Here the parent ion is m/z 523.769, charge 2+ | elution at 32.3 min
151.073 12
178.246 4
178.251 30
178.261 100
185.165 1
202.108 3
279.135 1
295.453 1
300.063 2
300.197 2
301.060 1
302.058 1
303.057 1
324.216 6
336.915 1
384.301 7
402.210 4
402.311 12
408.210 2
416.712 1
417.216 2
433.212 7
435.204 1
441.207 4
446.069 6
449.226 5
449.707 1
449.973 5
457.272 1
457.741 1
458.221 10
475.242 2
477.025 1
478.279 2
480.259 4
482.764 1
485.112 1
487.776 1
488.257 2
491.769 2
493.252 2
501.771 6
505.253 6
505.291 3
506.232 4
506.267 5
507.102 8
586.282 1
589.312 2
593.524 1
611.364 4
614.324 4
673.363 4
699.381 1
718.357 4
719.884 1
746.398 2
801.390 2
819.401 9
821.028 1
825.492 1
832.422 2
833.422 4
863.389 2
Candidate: INTERPGM[+15.9949]L (high)
Modified residues: oxidation on M8 | Theoretical neutral mass: 1045.5226 Da | Matched intensity: 13% | Cleavages seen: 5 of 8 | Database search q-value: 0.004 | Species: Homo sapiens | Observed mass: 1045.523 Da | Order taken from the database: I1-N2, P6-G7, M8-L9
Peak annotations: [(279.135, "y2"), (433.212, "y4"), (449.707, "b8-NH3 2+"), (458.221, "b4"), (491.769, "precursor-CH4SO 2+"), (589.312, "y5"), (614.324, "b5"), (718.357, "y6"), (801.390, "y7-H2O"), (819.401, "y7")]

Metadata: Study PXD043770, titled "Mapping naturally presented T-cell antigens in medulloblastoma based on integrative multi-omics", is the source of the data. The sample analysed here came from Homo sapiens. Conditions of this sample: material: brain tumor tissue; clinical group: medulloblastoma; extract: HLA class I immunoprecipitation (W6/32). Which protease was used? None; the peptides were measured undigested. These are CID spectra acquired on Orbitrap Fusion Lumos.